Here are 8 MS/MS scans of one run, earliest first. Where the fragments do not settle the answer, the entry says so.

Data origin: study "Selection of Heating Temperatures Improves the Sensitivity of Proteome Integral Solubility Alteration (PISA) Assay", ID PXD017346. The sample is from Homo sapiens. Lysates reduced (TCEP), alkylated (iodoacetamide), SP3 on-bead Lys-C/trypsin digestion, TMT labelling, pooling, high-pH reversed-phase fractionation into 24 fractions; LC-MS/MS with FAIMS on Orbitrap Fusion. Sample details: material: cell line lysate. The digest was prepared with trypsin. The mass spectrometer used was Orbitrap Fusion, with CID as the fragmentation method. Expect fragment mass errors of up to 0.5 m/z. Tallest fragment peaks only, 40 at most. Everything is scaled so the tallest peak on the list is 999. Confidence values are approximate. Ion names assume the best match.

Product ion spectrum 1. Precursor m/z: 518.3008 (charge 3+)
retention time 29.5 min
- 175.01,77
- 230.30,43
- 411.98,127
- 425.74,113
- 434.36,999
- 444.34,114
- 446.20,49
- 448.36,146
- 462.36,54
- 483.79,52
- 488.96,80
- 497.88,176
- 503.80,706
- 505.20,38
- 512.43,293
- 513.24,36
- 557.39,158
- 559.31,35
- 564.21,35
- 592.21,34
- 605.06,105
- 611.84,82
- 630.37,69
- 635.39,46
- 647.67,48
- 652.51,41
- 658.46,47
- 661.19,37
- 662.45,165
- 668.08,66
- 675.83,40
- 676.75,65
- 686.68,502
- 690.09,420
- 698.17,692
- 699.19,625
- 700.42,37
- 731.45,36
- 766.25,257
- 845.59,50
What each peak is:
mz,ion
175.01,y1 +R
446.20,y4 +TIG
559.31,y5 +I
630.37,y6 +A
731.45,y7 +T
845.59,y8 +N
611.84,y11^2 +LLE[Cation:Na]
444.34,b2 +[TMT6plex]-TL
557.39,b3 +L
411.98,b5^2 +E[Cation:Na]N
462.36,b6^2 +T
497.88,b7^2 +A
605.06,b9^2 +IT
690.09,b11^2 +IG
488.96,b7-H2O^2
652.51,b10-H2O^2
512.43,precursor-H2O^3
Interpretation: [TMT6plex]-TLLENTAITIGR and a sodium ion in place of a proton (+21.982 Da), position not fixed by the fragments, probability 0.90
Organism: Homo sapiens

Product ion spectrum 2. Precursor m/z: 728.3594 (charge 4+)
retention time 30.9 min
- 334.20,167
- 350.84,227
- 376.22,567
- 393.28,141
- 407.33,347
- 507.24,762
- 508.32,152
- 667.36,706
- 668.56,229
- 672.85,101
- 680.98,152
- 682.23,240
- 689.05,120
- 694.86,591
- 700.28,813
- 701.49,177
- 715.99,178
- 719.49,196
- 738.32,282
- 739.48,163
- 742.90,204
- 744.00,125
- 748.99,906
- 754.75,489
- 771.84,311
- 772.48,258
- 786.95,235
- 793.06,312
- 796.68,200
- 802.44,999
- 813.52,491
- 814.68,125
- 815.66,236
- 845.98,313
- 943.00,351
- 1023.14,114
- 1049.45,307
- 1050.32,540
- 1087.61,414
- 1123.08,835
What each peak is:
mz,ion
376.22,y1 +K[TMT6plex]
507.24,y2 +M
667.36,y3 +C[Carbamidomethyl]
334.20,y3^2
738.32,y4 +A
1049.45,y15^2
700.28,b4
350.84,b4^2
813.52,b5 +I
407.33,b5^2
748.99,b17^3
845.98,b19^3 +C[Carbamidomethyl]M
682.23,b4-H2O or b15^3
508.32,y2 isotope
739.48,y4 isotope
814.68,b5 isotope
Interpretation: [TMT6plex]-GHEFIPTLYHFPTNC[Carbamidomethyl]EAC[Carbamidomethyl]MK[TMT6plex], probability 0.90
Modified residues: a TMT 6/10/11-plex tag on the N-terminus, carbamidomethylation on C15, carbamidomethylation on C18 and a TMT 6/10/11-plex tag on K20
Organism: Homo sapiens

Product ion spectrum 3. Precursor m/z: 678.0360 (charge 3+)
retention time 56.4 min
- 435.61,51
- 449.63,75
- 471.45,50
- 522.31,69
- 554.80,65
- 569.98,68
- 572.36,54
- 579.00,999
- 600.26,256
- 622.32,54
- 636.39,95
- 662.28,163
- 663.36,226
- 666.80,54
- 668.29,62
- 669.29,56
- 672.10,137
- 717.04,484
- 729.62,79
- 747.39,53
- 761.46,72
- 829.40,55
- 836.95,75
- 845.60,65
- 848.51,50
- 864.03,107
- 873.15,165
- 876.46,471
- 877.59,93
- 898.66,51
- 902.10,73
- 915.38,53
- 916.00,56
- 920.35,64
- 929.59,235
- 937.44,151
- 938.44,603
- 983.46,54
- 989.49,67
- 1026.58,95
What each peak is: -
Interpretation: unassigned

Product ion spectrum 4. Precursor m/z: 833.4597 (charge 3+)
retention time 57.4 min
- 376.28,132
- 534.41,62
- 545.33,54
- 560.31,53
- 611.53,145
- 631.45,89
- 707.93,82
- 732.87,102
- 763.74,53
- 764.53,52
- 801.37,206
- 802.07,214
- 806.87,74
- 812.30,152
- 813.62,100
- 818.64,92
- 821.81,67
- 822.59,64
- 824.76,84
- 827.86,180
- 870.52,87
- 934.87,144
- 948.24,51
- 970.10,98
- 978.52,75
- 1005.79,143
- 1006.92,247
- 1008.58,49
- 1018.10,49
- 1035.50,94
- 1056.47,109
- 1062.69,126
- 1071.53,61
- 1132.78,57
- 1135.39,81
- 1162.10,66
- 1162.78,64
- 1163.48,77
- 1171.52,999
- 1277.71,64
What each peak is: -
Interpretation: unassigned

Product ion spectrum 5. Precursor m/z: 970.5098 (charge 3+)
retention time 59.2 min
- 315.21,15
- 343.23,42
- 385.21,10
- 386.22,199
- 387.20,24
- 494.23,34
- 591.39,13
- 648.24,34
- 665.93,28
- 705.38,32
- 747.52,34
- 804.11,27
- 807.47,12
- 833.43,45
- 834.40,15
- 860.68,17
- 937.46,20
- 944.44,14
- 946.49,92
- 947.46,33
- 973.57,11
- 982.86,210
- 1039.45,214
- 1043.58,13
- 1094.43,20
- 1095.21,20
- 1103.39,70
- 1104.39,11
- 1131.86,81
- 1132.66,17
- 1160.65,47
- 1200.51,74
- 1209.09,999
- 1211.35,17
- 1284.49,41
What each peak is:
mz,ion
807.47,y5
665.93,y10^2
747.52,y11^2 +Y
804.11,y12^2 +L
982.86,y15^2 +PFL
1039.45,y16^2 +L
1103.39,y17^2 +Q
1131.86,y18^2 +G
1209.09,y20^2 +PG
343.23,b1 +[TMT6plex]-L
494.23,b2 +C[Trioxidation]
648.24,b4 +PG
705.38,b5 +G
833.43,b6 +Q
946.49,b7 +L
834.40,b6 isotope
947.46,b7 isotope
Interpretation: [TMT6plex]-LC[Trioxidation]PGGQLPFLLYGTEVHTDTNK[TMT6plex], probability 0.90
Modified residues: a TMT 6/10/11-plex tag on the N-terminus, trioxidation on C2 and a TMT 6/10/11-plex tag on K22
Organism: Homo sapiens

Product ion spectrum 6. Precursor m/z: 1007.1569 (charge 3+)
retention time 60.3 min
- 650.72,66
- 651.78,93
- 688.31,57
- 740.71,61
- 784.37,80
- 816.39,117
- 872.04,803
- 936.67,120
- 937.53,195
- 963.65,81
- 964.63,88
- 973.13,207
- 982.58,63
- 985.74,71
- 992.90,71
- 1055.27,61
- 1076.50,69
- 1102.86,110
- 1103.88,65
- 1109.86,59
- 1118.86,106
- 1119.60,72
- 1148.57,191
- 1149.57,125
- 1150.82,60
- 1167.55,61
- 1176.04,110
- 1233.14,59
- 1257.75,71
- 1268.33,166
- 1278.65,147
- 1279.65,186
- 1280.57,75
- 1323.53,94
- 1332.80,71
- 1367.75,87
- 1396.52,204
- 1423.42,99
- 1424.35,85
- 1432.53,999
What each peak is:
mz,ion
784.37,y4
1076.50,y6 +YE
1278.65,y8 +MA
936.67,y13^2
1102.86,y16^2 +FGQ
688.31,b5
816.39,b6 +Q
1148.57,b9 +FGQ
1118.86,b18^2
1176.04,b19^2 +N
963.65,b16-H2O^2 or b7
1149.57,b9 isotope
Interpretation: [TMT6plex]-GAQAMQFGQPLVFDMAYENYMK[TMT6plex] with a sodium ion in place of a proton (+21.982 Da); the site is not settled, probability 0.40

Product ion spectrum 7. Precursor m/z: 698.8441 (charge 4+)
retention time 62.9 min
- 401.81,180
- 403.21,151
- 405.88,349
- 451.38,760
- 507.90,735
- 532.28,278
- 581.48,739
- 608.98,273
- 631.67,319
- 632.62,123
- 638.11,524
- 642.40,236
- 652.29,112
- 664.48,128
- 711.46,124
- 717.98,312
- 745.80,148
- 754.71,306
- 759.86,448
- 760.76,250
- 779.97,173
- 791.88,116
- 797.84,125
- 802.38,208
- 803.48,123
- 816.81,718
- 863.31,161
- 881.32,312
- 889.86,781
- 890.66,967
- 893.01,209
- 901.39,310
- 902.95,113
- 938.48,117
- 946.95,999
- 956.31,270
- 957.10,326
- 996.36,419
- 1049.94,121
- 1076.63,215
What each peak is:
mz,ion
403.21,y3 +VER
608.98,y9^2
652.29,y10^2 +S
759.86,y12^2 +NT
816.81,y13^2 +L
889.86,y14^2 +F
946.95,y15^2 +L
996.36,y16^2 +V
642.40,b4
802.38,b5 +C[Carbamidomethyl]
401.81,b5^2
901.39,b6 +V
745.80,b11^2
881.32,b14^2 +SGQ
779.97,b12-H2O^2
803.48,b5 isotope
Interpretation: [TMT6plex]-SDPLC[Carbamidomethyl]VLFLNTSGQQWYEVER and a sodium ion in place of a proton (+21.982 Da), position not fixed by the fragments, probability 0.90
Organism: Homo sapiens

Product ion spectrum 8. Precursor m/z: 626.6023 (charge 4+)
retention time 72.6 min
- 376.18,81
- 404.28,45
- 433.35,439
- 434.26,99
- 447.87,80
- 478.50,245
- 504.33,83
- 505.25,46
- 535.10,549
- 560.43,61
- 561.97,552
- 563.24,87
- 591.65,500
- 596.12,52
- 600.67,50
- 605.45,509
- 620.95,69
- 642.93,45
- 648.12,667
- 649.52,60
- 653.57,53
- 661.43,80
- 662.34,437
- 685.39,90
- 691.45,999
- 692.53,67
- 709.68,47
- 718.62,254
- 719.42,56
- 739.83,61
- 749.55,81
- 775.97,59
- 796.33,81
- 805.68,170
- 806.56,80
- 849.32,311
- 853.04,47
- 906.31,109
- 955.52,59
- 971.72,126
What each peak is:
mz,ion
376.18,y1 +K[TMT6plex]
433.35,y2 +G
404.28,y5^2 +NME
447.87,y6^2 +S
504.33,y7^2 +L
605.45,y9^2 +SD
662.34,y10^2 +I
718.62,y11^2 +L
955.52,b7
478.50,b7^2
591.65,b9^2 +LL
648.12,b10^2 +I
691.45,b11^2 +S
805.68,b13^2 +DL
849.32,b14^2 +S
906.31,b15^2 +N
971.72,b16^2 +M
739.83,b12-H2O^2
796.33,b13-H2O^2
561.97,y8^2 or y3
434.26,y2 isotope
Interpretation: [TMT6plex]-LQN[Deamidated]GLQALLISDLSNMEGK[TMT6plex], probability 0.90
Modified residues: a TMT 6/10/11-plex tag on the N-terminus, deamidation on N3 and a TMT 6/10/11-plex tag on K19
Organism: Homo sapiens